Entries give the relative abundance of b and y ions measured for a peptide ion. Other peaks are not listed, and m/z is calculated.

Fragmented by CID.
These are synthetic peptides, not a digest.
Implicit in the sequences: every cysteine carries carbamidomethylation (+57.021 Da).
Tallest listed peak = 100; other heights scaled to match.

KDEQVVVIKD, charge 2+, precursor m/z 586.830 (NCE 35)
m_z=244.129; abundance=5; annotation=b2 / m_z=262.140; abundance=26; annotation=y2 / m_z=350.187; abundance=2; annotation=b6++ /
m_z=373.172; abundance=3; annotation=b3 / m_z=375.224; abundance=15; annotation=y3 / m_z=399.721; abundance=2; annotation=b7++ /
m_z=456.263; abundance=3; annotation=b8++ / m_z=474.292; abundance=13; annotation=y4 / m_z=501.230; abundance=2; annotation=b4 /
m_z=520.311; abundance=14; annotation=b9++ / m_z=573.361; abundance=10; annotation=y5 / m_z=600.299; abundance=9; annotation=b5 /
m_z=672.429; abundance=5; annotation=y6 / m_z=699.367; abundance=23; annotation=b6 / m_z=798.436; abundance=52; annotation=b7 /
m_z=800.488; abundance=7; annotation=y7 / m_z=911.520; abundance=100; annotation=b8 / m_z=929.530; abundance=10; annotation=y8 /
m_z=1044.557; abundance=23; annotation=y9

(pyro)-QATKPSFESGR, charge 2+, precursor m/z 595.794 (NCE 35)
m_z=319.172; abundance=6; annotation=y3 / m_z=390.188; abundance=2; annotation=y7++ / m_z=412.219; abundance=2; annotation=b4 /
m_z=448.215; abundance=3; annotation=y4 / m_z=454.235; abundance=3; annotation=y8++ / m_z=504.759; abundance=3; annotation=y9++ /
m_z=509.272; abundance=1; annotation=b5 / m_z=682.315; abundance=5; annotation=y6 / m_z=743.372; abundance=1; annotation=b7 /
m_z=779.368; abundance=100; annotation=y7 / m_z=872.415; abundance=2; annotation=b8

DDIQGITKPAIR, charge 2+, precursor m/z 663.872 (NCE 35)
m_z=231.061; abundance=1; annotation=b2 / m_z=288.203; abundance=2; annotation=y2 / m_z=343.221; abundance=3; annotation=y6++ /
m_z=344.145; abundance=10; annotation=b3 / m_z=359.240; abundance=2; annotation=y3 / m_z=399.763; abundance=2; annotation=y7++ /
m_z=428.274; abundance=12; annotation=y8++ / m_z=456.293; abundance=67; annotation=y4 / m_z=472.204; abundance=5; annotation=b4 /
m_z=484.756; abundance=2; annotation=b9++ / m_z=492.303; abundance=26; annotation=y9++ / m_z=520.275; abundance=2; annotation=b10++ /
m_z=529.225; abundance=23; annotation=b5 / m_z=548.846; abundance=100; annotation=y10++ / m_z=576.817; abundance=3; annotation=b11++ /
m_z=584.388; abundance=25; annotation=y5 / m_z=606.359; abundance=37; annotation=y11++ / m_z=642.309; abundance=69; annotation=b6 /
m_z=685.436; abundance=87; annotation=y6 / m_z=743.357; abundance=9; annotation=b7 / m_z=798.520; abundance=19; annotation=y7 /
m_z=855.541; abundance=98; annotation=y8 / m_z=968.505; abundance=3; annotation=b9 / m_z=983.600; abundance=18; annotation=y9 /
m_z=1096.684; abundance=1; annotation=y10 / m_z=1152.626; abundance=4; annotation=b11

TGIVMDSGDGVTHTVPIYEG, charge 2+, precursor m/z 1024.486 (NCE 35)
m_z=368.145; abundance=6; annotation=y3 / m_z=578.282; abundance=50; annotation=y5 / m_z=617.296; abundance=2; annotation=b6 /
m_z=677.350; abundance=3; annotation=y6 / m_z=686.314; abundance=1; annotation=b14++ / m_z=735.848; abundance=4; annotation=b15++ /
m_z=784.375; abundance=4; annotation=b16++ / m_z=840.917; abundance=9; annotation=b17++ / m_z=876.377; abundance=4; annotation=b9 /
m_z=888.909; abundance=2; annotation=y17++ / m_z=915.457; abundance=4; annotation=y8 / m_z=922.448; abundance=15; annotation=b18++ /
m_z=933.398; abundance=1; annotation=b10 / m_z=986.970; abundance=14; annotation=b19++ / m_z=1115.573; abundance=2; annotation=y10 /
m_z=1133.514; abundance=2; annotation=b12 / m_z=1172.595; abundance=5; annotation=y11 / m_z=1270.573; abundance=2; annotation=b13 /
m_z=1287.622; abundance=1; annotation=y12 / m_z=1344.643; abundance=4; annotation=y13 / m_z=1371.621; abundance=3; annotation=b14 /
m_z=1431.675; abundance=5; annotation=y14 / m_z=1470.689; abundance=100; annotation=b15 / m_z=1546.702; abundance=4; annotation=y15 /
m_z=1677.742; abundance=4; annotation=y16 / m_z=1680.826; abundance=11; annotation=b17

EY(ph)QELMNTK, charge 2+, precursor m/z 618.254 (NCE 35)
m_z=248.160; abundance=11; annotation=y2 / m_z=362.203; abundance=74; annotation=y3 / m_z=373.080; abundance=6; annotation=b2 /
m_z=432.218; abundance=2; annotation=y7++ / m_z=493.244; abundance=100; annotation=y4 / m_z=501.138; abundance=7; annotation=b3 /
m_z=606.328; abundance=46; annotation=y5 / m_z=630.181; abundance=2; annotation=b4 / m_z=735.371; abundance=25; annotation=y6 /
m_z=743.265; abundance=9; annotation=b5 / m_z=863.429; abundance=14; annotation=y7 / m_z=874.305; abundance=7; annotation=b6 /
m_z=988.348; abundance=6; annotation=b7 / m_z=1089.396; abundance=4; annotation=b8 / m_z=1106.459; abundance=3; annotation=y8

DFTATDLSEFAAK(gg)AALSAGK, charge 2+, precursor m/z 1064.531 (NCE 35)
m_z=362.203; abundance=47; annotation=y4 / m_z=364.150; abundance=10; annotation=b3 / m_z=435.187; abundance=7; annotation=b4 /
m_z=475.287; abundance=33; annotation=y5 / m_z=501.291; abundance=4; annotation=y10++ / m_z=536.235; abundance=12; annotation=b5 /
m_z=546.325; abundance=45; annotation=y6 / m_z=574.825; abundance=4; annotation=y11++ / m_z=617.362; abundance=80; annotation=y7 /
m_z=639.346; abundance=3; annotation=y12++ / m_z=651.262; abundance=16; annotation=b6 / m_z=682.862; abundance=11; annotation=y13++ /
m_z=739.404; abundance=7; annotation=y14++ / m_z=756.354; abundance=6; annotation=b13++ / m_z=764.346; abundance=25; annotation=b7 /
m_z=796.918; abundance=6; annotation=y15++ / m_z=827.391; abundance=5; annotation=b15++ / m_z=847.441; abundance=39; annotation=y16++ /
m_z=851.378; abundance=38; annotation=b8 / m_z=859.500; abundance=67; annotation=y8 / m_z=883.933; abundance=45; annotation=b16++ /
m_z=927.449; abundance=7; annotation=b17++ / m_z=930.537; abundance=100; annotation=y9 / m_z=933.484; abundance=44; annotation=y18++ /
m_z=962.968; abundance=23; annotation=b18++ / m_z=980.421; abundance=17; annotation=b9 / m_z=991.479; abundance=10; annotation=b19++ /
m_z=1001.574; abundance=89; annotation=y10 / m_z=1007.018; abundance=7; annotation=y19++ / m_z=1127.489; abundance=19; annotation=b10 /
m_z=1148.642; abundance=66; annotation=y11 / m_z=1198.526; abundance=22; annotation=b11 / m_z=1269.563; abundance=13; annotation=b12 /
m_z=1277.685; abundance=37; annotation=y12 / m_z=1364.717; abundance=92; annotation=y13 / m_z=1477.801; abundance=28; annotation=y14 /
m_z=1511.701; abundance=11; annotation=b13 / m_z=1582.738; abundance=4; annotation=b14 / m_z=1592.828; abundance=12; annotation=y15 /
m_z=1653.776; abundance=6; annotation=b15 / m_z=1693.875; abundance=7; annotation=y16 / m_z=1766.859; abundance=11; annotation=b16 /
m_z=1853.892; abundance=1; annotation=b17

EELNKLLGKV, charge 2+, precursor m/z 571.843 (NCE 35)
m_z=246.181; abundance=13; annotation=y2 / m_z=259.092; abundance=15; annotation=b2 / m_z=265.189; abundance=3; annotation=y5++ /
m_z=303.203; abundance=35; annotation=y3 / m_z=307.661; abundance=5; annotation=b5++ / m_z=329.237; abundance=5; annotation=y6++ /
m_z=364.203; abundance=3; annotation=b6++ / m_z=372.177; abundance=8; annotation=b3 / m_z=386.258; abundance=7; annotation=y7++ /
m_z=416.287; abundance=22; annotation=y4 / m_z=420.745; abundance=5; annotation=b7++ / m_z=442.800; abundance=30; annotation=y8++ /
m_z=449.256; abundance=5; annotation=b8++ / m_z=486.219; abundance=13; annotation=b4 / m_z=507.321; abundance=28; annotation=y9++ /
m_z=513.303; abundance=100; annotation=b9++ / m_z=529.371; abundance=22; annotation=y5 / m_z=614.314; abundance=3; annotation=b5 /
m_z=657.466; abundance=10; annotation=y6 / m_z=727.398; abundance=10; annotation=b6 / m_z=771.509; abundance=23; annotation=y7 /
m_z=840.483; abundance=27; annotation=b7 / m_z=884.593; abundance=22; annotation=y8 / m_z=897.504; abundance=12; annotation=b8 /
m_z=1025.599; abundance=8; annotation=b9

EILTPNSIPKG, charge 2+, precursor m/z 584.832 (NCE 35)
m_z=204.134; abundance=2; annotation=y2 / m_z=243.134; abundance=8; annotation=b2 / m_z=301.187; abundance=37; annotation=y3 /
m_z=356.218; abundance=10; annotation=b3 / m_z=407.227; abundance=12; annotation=y8++ / m_z=414.271; abundance=5; annotation=y4 /
m_z=457.266; abundance=8; annotation=b4 / m_z=463.769; abundance=9; annotation=y9++ / m_z=501.303; abundance=3; annotation=y5 /
m_z=520.311; abundance=1; annotation=y10++ / m_z=547.316; abundance=14; annotation=b10++ / m_z=554.318; abundance=2; annotation=b5 /
m_z=615.346; abundance=1; annotation=y6 / m_z=668.361; abundance=2; annotation=b6 / m_z=712.399; abundance=100; annotation=y7 /
m_z=755.393; abundance=2; annotation=b7 / m_z=813.446; abundance=28; annotation=y8 / m_z=868.477; abundance=17; annotation=b8 /
m_z=926.531; abundance=45; annotation=y9 / m_z=965.530; abundance=1; annotation=b9 / m_z=1039.615; abundance=9; annotation=y10